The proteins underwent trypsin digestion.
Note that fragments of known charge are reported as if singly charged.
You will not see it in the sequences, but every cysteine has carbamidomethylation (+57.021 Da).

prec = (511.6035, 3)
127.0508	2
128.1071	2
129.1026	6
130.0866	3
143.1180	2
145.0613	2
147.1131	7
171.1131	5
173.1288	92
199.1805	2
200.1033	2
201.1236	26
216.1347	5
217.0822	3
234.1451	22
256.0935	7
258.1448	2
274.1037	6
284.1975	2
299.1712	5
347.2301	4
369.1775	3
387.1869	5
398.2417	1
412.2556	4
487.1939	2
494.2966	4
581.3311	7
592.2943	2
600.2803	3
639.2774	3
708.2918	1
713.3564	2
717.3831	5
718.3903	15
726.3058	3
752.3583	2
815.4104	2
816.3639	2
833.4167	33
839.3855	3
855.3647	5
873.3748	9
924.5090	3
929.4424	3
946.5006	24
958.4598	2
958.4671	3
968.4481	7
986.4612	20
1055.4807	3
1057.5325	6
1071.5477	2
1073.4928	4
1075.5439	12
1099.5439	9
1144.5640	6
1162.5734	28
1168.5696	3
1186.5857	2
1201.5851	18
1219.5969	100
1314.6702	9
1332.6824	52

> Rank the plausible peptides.
SLIGSEIDHSFISK
Match probability: 0.99
Not ruled out: -

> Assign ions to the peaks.
127.05 int GS-H2O | 129.10 y1-H2O | 130.09 y1-NH3 | 143.12 int IG-CO | 145.06 int GS | 147.11 y1 | 171.11 int IG | 173.13 a2 | 201.12 b2 | 216.13 y2-H2O | 217.08 int SE | 234.15 y2 | 256.09 int GSE-H2O | 258.14 int IGS | 274.10 int GSE | 284.20 int LIG | 347.23 y3 | 387.19 int IGSE | 487.19 int DHSF | 494.30 y4 | 581.33 y5 | 718.39 y6 | 815.41 b8 | 833.42 y7 | 946.50 y8 | 1057.53 y9-H2O | 1075.54 y9 | 1144.56 y10-H2O | 1162.57 y10 | 1168.57 b11-H2O | 1186.59 b11 | 1201.59 y11-H2O | 1219.60 y11 | 1314.67 y12-H2O | 1332.68 y12

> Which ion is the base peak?
m/z 1219.5969 is y11: the last 11 residues (GSEIDHSFISK), charge 1+.

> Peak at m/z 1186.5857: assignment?
At m/z 1186.5857 the ion is b11, which denotes the first 11 residues (SLIGSEIDHSF), charge 1+.

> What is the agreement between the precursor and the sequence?
The calculated value is m/z 511.6034, and the resulting error is +0.3 ppm.